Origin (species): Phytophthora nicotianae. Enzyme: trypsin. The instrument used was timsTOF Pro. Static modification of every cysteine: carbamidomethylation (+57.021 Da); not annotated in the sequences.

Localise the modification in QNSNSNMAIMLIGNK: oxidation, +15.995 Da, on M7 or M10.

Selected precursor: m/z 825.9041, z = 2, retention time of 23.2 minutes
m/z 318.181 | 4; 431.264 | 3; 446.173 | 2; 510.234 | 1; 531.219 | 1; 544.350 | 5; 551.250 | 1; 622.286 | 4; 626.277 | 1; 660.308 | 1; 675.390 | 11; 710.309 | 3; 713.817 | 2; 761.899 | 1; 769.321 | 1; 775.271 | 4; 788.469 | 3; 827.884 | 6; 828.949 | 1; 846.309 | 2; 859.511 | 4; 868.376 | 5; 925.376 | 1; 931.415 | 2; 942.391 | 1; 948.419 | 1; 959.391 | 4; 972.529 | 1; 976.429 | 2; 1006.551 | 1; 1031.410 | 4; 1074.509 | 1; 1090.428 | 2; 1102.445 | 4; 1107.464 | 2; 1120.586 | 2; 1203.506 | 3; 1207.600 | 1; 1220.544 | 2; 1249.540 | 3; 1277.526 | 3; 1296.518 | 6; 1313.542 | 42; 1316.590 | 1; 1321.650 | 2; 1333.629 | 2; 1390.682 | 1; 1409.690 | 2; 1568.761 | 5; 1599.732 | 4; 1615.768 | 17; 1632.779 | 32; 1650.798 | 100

M7 accounts for y6 at 675.390, y7 at 788.469 and y8 at 859.511, which M10 cannot do. Modified at M7: QNSNSNM[Oxidation]AIMLIGNK.

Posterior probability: 99%
Annotated peaks: 318.181 -> y3 | 431.264 -> y4 | 544.350 -> y5 | 675.390 -> y6 | 788.469 -> y7 | 859.511 -> y8 | 1006.551 -> y9 | 1120.586 -> y10 | 1321.650 -> y12 | 531.219 -> b5 | 976.429 -> b9 | 1107.464 -> b10 | 1220.544 -> b11 | 1333.629 -> b12 | 1390.682 -> y13-H2O | 775.271 -> b7-NH3 | 846.309 -> b8-NH3 | 959.391 -> b9-NH3 | 1090.428 -> b10-NH3 | 1203.506 -> b11-NH3 | 1316.590 -> b12-NH3 | 1650.798 -> precursor